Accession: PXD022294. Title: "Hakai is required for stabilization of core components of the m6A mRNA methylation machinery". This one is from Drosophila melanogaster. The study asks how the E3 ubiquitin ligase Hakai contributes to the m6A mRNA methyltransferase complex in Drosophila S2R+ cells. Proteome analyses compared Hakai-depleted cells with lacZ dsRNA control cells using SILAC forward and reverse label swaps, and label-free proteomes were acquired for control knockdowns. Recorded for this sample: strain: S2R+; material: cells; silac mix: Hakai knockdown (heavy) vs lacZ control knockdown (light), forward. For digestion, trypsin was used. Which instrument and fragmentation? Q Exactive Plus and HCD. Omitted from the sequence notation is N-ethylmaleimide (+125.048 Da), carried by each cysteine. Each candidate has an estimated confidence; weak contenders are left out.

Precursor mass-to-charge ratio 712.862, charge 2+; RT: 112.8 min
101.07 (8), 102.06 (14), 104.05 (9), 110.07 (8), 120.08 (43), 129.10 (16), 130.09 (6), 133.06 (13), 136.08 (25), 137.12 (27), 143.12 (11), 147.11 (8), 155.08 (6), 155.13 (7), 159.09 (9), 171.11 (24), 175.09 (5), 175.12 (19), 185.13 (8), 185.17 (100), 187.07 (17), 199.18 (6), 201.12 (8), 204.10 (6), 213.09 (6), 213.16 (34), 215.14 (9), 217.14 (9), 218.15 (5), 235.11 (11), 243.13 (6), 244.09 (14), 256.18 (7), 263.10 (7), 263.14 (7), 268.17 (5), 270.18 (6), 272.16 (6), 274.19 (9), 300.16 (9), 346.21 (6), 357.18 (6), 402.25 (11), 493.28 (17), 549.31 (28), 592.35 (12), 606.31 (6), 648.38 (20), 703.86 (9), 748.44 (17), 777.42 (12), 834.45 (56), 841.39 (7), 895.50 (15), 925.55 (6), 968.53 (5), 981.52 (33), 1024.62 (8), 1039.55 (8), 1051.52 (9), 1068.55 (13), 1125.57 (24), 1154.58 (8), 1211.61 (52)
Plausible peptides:
* LGEGSFGEVFQVR [confident]
Modifications: none; Molecular formula: C64H97N17O20; Theoretical neutral mass: 1423.7096 Da; Share of listed intensity explained: 41%; Backbone bonds with an ion: 11 of 12; Protein: Membrane-associated tyrosine- and threonine-specific cdc2-inhibitory kinase (Myt1, Q9NI63); Residues: 108-120; Organism: Drosophila melanogaster; Stretches of unproven order: L1-G2
Assignments: y1 175.12, y2 274.19, y3 402.25, y4 549.31, y5 648.38, y6 777.42, y7 834.45, y8 981.52, y9 1068.55, y10 1125.57, b2 171.11, b3 300.16, b4 357.18, y2-H2O 256.18, y9-NH3 1051.52, a2 143.12, a3 272.16, parent-H2O++ 703.86, int(GEG) 244.09, immonium Q 101.07, immonium E 102.06, immonium F 120.08